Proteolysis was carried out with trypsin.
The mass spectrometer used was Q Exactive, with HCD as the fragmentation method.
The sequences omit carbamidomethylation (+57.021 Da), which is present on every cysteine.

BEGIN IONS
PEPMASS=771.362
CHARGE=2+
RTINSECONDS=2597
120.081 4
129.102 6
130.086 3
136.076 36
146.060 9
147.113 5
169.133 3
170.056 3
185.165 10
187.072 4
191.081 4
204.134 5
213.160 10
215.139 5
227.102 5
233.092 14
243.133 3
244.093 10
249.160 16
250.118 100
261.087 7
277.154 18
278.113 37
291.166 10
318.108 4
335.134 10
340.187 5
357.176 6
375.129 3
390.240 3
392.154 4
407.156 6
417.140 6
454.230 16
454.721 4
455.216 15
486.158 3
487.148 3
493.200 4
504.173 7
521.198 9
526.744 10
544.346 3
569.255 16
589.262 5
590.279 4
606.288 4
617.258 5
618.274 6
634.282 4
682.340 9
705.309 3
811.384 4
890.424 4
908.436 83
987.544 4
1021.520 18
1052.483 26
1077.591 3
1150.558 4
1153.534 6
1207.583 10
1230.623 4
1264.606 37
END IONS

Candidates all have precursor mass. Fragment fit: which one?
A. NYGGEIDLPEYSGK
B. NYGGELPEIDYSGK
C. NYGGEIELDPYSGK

Select B (NYGGELPEIDYSGK). Count of matched b and y ions: 15 for A, 18 for B and 15 for C.

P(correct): 99%
Assignments: a2 (250.118), y8 (908.436), b2 (278.113), y12 (1264.606), imm(Y) (136.076), y9 (1021.520), y5 (569.255), y4 (454.230), internal-PEID (455.216), internal-GGE (244.093), b3 (335.134), y3 (291.166), y11 (1207.583), y6 (682.340), b5 (521.198), b2-NH3 (261.087), b5-NH3 (504.173), y1-H2O (129.102), internal-GGEL (357.176), internal-PEIDY (618.274), internal-YGGE (407.156), internal-PE (227.102), y2 (204.134), internal-EL-CO (215.139), internal-ELP (340.187), b6-NH3 (617.258), y1 (147.113), y8(2+) (454.721), y7 (811.384), internal-GE (187.072), b6 (634.282), a6 (606.288), b3-NH3 (318.108), b4 (392.154), y8-H2O (890.424), y10 (1150.558), a5 (493.200), internal-PEIDYS (705.309), internal-EL (243.133), b4-NH3 (375.129), y1-NH3 (130.086)